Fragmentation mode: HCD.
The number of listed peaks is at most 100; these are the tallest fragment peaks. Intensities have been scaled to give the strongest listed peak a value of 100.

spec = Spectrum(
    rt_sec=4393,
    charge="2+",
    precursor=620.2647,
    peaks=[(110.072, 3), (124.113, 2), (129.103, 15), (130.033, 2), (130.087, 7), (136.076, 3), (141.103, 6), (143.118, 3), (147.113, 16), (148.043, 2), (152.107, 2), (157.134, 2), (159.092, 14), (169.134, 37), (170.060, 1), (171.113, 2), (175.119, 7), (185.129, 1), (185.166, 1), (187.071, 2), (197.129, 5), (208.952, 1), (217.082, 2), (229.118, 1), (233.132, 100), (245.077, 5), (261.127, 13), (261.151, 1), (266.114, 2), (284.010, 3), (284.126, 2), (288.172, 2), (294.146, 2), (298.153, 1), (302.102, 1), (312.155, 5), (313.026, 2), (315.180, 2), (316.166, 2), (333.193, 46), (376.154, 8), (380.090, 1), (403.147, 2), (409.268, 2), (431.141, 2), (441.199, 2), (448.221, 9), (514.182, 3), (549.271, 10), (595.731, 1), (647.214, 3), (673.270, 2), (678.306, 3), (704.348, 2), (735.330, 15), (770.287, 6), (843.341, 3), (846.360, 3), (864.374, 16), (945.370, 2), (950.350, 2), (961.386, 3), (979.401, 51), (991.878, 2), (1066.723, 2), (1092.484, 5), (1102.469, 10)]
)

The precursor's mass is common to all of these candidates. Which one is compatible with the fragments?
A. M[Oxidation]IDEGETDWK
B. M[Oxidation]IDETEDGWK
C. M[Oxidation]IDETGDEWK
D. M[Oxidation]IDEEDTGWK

A - M[Oxidation]IDEGETDWK. How many b and y ions match? 11 for A, 8 for B, 8 for C and 8 for D.

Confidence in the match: confident, 99%
Fragment ions:
* 129.10 = y1-H2O
* 130.09 = y1-NH3
* 147.11 = y1
* 159.09 = imm. W
* 187.07 = internal EG
* 197.13 = b2-CH4SO
* 217.08 = internal TD
* 229.12 = internal ID
* 233.13 = a2
* 245.08 = internal DE
* 261.13 = b2
* 312.16 = b3-CH4SO
* 315.18 = y2-H2O
* 316.17 = y2-NH3
* 333.19 = y2
* 376.15 = b3
* 403.15 = internal GETD
* 431.14 = internal DEGE
* 441.20 = b4-CH4SO
* 448.22 = y3
* 549.27 = y4
* 678.31 = y5
* 735.33 = y6
* 843.34 = b8-CH4SO
* 846.36 = y7-H2O
* 864.37 = y7
* 961.39 = y8-H2O
* 979.40 = y8
* 1092.48 = y9